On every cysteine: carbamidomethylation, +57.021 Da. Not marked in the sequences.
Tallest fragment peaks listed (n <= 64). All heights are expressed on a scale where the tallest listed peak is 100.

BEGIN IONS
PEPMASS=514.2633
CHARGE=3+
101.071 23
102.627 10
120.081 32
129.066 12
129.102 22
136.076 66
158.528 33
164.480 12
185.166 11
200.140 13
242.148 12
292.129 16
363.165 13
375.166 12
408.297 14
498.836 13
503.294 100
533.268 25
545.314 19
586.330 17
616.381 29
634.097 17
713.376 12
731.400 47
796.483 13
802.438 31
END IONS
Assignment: YQAFTQADLTNLR (0.99)
Molecular formula: C68H105N19O22
Mass error: -0.1 ppm
Matched intensity: 57%
Bonds covered: 6 of 12
Source protein: ADP-L-glycero-D-manno-heptose-6-epimerase (hldD, P67911)
Location: 272-284
Precursor neutral mass: 1539.768 Da
Order taken from the database: Y1-Q2, F4-Q6, T10-R13
Ion assignments: 503.294 y(4) | 616.381 y(5) | 731.400 y(6) | 802.438 y(7) | 292.129 b(2) | 363.165 b(3) | 101.071 Q immonium | 120.081 F immonium | 136.076 Y immonium

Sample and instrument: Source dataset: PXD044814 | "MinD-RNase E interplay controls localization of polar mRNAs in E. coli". The specimen is from Escherichia coli. Recorded for this sample: strain: chi1488 (minicell-producing); material: minicells (cell poles); extract: anti-GFP pull-down of MS2-GFP-bound RNA, on-bead tryptic digest. Peptides were produced with trypsin as the protease. MS/MS acquired on Q Exactive Plus. Multiply charged fragments may be listed at their singly charged m/z, since the data were charge-deconvoluted.